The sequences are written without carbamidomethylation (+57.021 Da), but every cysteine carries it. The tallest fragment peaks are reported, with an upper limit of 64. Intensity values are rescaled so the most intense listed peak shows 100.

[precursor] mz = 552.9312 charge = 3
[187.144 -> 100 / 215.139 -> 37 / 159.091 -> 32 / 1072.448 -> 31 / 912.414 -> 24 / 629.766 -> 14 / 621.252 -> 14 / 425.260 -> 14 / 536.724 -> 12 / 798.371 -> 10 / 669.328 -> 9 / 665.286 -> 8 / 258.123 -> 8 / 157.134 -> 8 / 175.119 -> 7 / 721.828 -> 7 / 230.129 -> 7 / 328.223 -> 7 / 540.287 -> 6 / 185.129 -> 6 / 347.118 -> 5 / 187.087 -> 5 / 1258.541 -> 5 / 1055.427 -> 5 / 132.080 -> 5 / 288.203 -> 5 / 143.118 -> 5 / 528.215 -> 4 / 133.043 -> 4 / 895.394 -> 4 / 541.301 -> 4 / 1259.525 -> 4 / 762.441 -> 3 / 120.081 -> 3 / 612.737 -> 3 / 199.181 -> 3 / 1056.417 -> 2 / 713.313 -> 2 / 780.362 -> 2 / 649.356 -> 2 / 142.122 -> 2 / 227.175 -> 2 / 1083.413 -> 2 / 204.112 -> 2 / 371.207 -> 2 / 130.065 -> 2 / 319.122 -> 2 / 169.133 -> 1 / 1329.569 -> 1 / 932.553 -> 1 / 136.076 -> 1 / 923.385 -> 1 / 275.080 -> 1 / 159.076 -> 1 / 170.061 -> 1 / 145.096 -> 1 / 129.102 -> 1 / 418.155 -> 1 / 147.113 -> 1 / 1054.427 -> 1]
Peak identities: 175.119 y1; 288.203 y2; 425.260 y3; 540.287 y4; 669.328 y5; 798.371 y6; 912.414 y7; 1072.448 y8; 536.724 y8²⁺; 629.766 y9²⁺; 1329.569 y10; 665.286 y10²⁺; 721.828 y11²⁺; 215.139 b2; 328.223 b3; 780.362 y6-H2O; 895.394 y7-NH3; 1054.427 y8-H2O; 1055.427 y8-NH3; 528.215 y8-NH3²⁺; 621.252 y9-NH3²⁺; 713.313 y11-NH3²⁺; 187.144 a2; 157.134 int(LA-CO); 185.129 int(LA); 199.181 int(LL-CO); 227.175 int(LL); 230.129 int(AW-CO); 258.123 int(AW); 275.080 int(CN); 319.122 int(WC-CO); 347.118 int(WC); 371.207 int(LAW); 418.155 int(AWC); 133.043 Imm-C(cam); 159.091 Imm-W
Best match: TLLAWCNEEDHLR 0.99
PTMs: only the fixed ones | Mass error: -0.5 ppm | Bond coverage: 11 of 12 | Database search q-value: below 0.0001 | Neutral mass: 1655.772 Da

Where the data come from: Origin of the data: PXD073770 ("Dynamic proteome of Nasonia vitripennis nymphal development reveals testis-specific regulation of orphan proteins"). The sample originates from Nasonia vitripennis. The proteins had been digested by trypsin. Tandem mass spectra were obtained on Q Exactive HF.